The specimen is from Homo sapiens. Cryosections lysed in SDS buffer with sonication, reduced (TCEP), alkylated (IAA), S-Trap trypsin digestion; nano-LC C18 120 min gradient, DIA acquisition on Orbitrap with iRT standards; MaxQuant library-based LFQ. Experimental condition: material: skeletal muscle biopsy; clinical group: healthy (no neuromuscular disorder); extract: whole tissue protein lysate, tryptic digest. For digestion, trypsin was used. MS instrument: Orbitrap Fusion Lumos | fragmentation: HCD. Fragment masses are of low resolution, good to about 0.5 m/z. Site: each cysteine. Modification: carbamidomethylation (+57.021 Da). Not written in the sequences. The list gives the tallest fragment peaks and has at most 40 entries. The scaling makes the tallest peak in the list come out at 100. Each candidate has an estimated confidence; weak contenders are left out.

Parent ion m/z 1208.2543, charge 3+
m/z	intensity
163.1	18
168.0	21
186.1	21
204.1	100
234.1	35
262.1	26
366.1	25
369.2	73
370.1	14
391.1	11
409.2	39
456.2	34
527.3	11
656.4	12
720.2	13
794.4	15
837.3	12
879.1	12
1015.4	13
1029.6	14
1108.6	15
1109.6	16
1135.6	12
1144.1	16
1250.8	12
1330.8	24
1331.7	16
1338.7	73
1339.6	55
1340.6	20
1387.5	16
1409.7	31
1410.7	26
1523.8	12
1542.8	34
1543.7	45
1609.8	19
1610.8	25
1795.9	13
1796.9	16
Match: NFFEPTLLCNVTQDMLCTHEETFGPLAPVIK picked at isotope +1
Conf.: 85%
Could also be: anything else (prob. 15%)
Formula: C162H249N39O49S3
Calculated monoisotopic mass: 3620.7353 Da
Explained intensity: 35%
Protein: Succinate-semialdehyde dehydrogenase, mitochondrial (ALDH5A1, P51649)
Organism: Homo sapiens
Observed mass: 3621.741 Da (M+1 peak)
Order not fixed by the main ion series: N1-F2, P5-L7, N10-V11, T12-Q13, D14-F23, P25-L26, P28-K31
Fragment ions:
163.1	18	?
168.0	21	?
186.1	21	?
204.1	100	?
234.1	35	a2
262.1	26	b2
366.1	25	?
369.2	73	y7²⁺
370.1	14	?
391.1	11	b3-H2O
409.2	39	b3
456.2	34	y4
527.3	11	y5
656.4	12	?
720.2	13	?
794.4	15	y8
837.3	12	?
879.1	12	?
1015.4	13	?
1029.6	14	y18²⁺
1108.6	15	?
1109.6	16	?
1135.6	12	?
1144.1	16	y20²⁺
1250.8	12	y22²⁺
1330.8	24	y23²⁺
1331.7	16	?
1338.7	73	?
1339.6	55	?
1340.6	20	?
1387.5	16	y24²⁺
1409.7	31	?
1410.7	26	?
1523.8	12	?
1542.8	34	y27²⁺
1543.7	45	?
1609.8	19	?
1610.8	25	?
1795.9	13	?
1796.9	16	?